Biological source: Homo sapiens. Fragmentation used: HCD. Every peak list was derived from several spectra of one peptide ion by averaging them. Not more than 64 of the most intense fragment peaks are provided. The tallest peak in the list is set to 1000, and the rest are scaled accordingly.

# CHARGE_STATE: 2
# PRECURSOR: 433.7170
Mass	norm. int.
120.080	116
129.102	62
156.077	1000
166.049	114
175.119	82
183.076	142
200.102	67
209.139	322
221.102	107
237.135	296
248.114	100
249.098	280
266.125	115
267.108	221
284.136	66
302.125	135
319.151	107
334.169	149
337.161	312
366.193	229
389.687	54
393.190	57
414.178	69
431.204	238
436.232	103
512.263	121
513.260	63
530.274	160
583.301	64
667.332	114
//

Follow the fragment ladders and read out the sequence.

The precursor's neutral mass is 865.419 Da, given m/z 433.7170 and charge 2+.

y series, read from the C-terminus, starting from water plus a proton (19.018):
y1 156.077: +137.059 = H
y2 284.136: +128.059 = Q
y3 431.204: +147.068 = F
y4 530.274: +99.070 = V
y5 667.332: +137.058 = H
From the last y ion up to MH+: 199.09 = a gap, perhaps A + Q

For the b series, read from the N-terminus and start from a proton (1.007):
b2 200.102: +199.095 = a gap, perhaps A + Q
b3 337.161: +137.059 = H
b4 436.232: +99.071 = V
b5 583.301: +147.069 = F
MH+ less water exceeds the last b ion by 265.12, corresponding to a gap, perhaps H + Q

Reading, N- to C-terminus: [gap 199.095]HVFQH (unresolved stretches are given as masses).

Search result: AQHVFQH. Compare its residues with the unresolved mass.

Gap 199.095 -> AQ (199.096)
The peptide's calculated mass is 865.419 Da.

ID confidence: very high
Annotated peaks: 120.08 imm. F; 156.08 y1; 183.08 b2-NH3; 200.10 b2; 209.14 int. HV-CO; 237.14 int. HV; 266.13 y2-H2O; 267.11 y2-NH3; 284.14 y2; 319.15 b3-H2O; 334.17 y5^2; 337.16 b3; 389.69 y6-NH3^2; 414.18 y3-NH3; 431.20 y3; 436.23 b4; 512.26 y4-H2O; 513.26 y4-H2O isotope; 530.27 y4; 583.30 b5; 667.33 y5